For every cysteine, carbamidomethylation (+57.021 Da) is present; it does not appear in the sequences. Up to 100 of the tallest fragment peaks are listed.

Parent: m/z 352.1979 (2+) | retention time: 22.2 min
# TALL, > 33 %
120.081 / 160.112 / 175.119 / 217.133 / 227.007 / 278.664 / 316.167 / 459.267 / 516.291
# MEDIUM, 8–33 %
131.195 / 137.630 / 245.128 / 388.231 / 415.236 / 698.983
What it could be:
* MLAGGVR: 60%
Measured neutral mass: 702.381 Da
Marked peaks:
- y1, 175.119
- a2, 217.133
- b2, 245.128
- b3, 316.167
- y4, 388.231
- y5, 459.267

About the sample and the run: Sample source (organism): Homo sapiens. Digestion enzyme: trypsin. Acquisition: HCD on Orbitrap Exploris 480.